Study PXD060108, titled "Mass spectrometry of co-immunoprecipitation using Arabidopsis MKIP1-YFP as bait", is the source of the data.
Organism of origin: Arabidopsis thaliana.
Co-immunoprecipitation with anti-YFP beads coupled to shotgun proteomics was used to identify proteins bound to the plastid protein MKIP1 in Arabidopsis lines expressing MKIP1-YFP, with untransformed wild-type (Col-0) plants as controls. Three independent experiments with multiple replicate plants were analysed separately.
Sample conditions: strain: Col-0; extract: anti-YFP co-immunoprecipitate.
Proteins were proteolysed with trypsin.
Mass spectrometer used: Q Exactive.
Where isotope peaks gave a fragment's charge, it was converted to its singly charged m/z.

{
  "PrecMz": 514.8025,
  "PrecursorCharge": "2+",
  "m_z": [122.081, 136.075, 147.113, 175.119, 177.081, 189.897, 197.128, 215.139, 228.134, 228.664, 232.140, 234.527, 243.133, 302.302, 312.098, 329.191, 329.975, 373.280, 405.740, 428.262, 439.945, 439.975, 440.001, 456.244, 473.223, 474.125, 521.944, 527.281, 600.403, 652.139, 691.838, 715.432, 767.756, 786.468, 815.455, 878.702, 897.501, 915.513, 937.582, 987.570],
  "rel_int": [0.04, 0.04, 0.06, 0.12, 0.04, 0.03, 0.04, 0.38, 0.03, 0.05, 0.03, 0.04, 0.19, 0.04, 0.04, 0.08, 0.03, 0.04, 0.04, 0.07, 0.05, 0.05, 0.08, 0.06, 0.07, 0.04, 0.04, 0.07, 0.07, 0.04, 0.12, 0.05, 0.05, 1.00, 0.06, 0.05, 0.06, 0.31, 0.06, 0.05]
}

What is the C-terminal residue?
K = lysine.

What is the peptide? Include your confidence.
IEADLNLLK
Confidence: 0.99

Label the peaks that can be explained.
{"y1": 147.113, "a2": 215.139, "internal LN": 228.134, "b2": 243.133, "y3": 373.280, "internal DLNL": 456.244, "y5": 600.403, "y6": 715.432, "y7": 786.468, "y8-H2O": 897.501, "y8": 915.513}

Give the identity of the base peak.
m/z: 786.468 | Ion: y7 | Description: the last 7 residues (ADLNLLK), charge 1+

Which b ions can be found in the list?
b2.

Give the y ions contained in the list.
y1, y3, y5, y6, y7 and y8.

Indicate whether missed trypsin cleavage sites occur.
No site was missed.